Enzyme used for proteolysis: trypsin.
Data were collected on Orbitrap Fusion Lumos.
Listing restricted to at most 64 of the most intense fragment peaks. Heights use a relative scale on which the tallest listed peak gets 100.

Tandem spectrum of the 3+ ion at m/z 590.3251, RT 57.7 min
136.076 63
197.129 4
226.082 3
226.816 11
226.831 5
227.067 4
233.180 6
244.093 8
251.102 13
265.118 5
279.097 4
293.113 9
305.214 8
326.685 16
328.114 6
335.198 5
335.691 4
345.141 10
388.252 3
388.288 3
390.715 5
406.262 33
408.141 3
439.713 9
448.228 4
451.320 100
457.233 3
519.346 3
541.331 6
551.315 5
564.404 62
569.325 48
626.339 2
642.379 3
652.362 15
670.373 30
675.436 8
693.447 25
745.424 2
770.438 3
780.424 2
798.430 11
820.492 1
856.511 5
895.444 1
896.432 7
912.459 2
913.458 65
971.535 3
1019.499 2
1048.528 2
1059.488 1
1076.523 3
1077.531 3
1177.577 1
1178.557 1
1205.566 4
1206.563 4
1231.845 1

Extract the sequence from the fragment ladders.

The 3+ precursor ion, m/z 590.3251, has neutral mass 1767.953 Da.

y series, C-terminal residue first, counted from water plus a proton (19.018):
y1 451.320: +432.302 = K(+304.21)
y2 564.404: +113.084 = L/I
y3 693.447: +129.043 = E
y4 856.511: +163.064 = Y
y5 971.535: +115.024 = D
Step from the last y ion to MH+: 797.43 = a gap, left open

b series | from N-terminus | start H+ (1.007):
b1 406.262: +405.255 = T with the terminal +304.21
b2 569.325: +163.063 = Y
b3 670.373: +101.048 = T
b4 798.430: +128.057 = Q
b5 913.458: +115.028 = D
b6 1076.523: +163.065 = Y
b7 1205.566: +129.043 = E
(MH+ - H2O) less the final b ion: 545.38 = possibly K(+304.21) + L/I (order not shown)

The match is the peptide (tmtpro)-TYTQDYELK(tmtpro). Its calculated mass is 1767.954 Da. The steps do not tell L from I, so the letters chosen there are not shown by the ladders.

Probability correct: 99%
Matched peaks:
- imm(Y), 136.076
- internal QD, 244.093
- internal DY-CO, 251.102
- internal YT, 265.118
- internal DY, 279.097
- internal YE, 293.113
- whole tag, 305.214
- internal TQD, 345.141
- b1, 406.262
- internal DYE, 408.141
- y1, 451.320
- a2, 541.331
- b2-H2O, 551.315
- y2, 564.404
- b2, 569.325
- a3, 642.379
- b3-H2O, 652.362
- b3, 670.373
- y3-H2O, 675.436
- y3, 693.447
- a4, 770.438
- b4-H2O, 780.424
- b4, 798.430
- y4, 856.511
- b5-H2O, 895.444
- b5-NH3, 896.432
- b5, 913.458
- y5, 971.535
- a6, 1048.528
- b6-NH3, 1059.488
- b6, 1076.523
- b6 isotope, 1077.531
- a7, 1177.577
- b7, 1205.566
- b7 isotope, 1206.563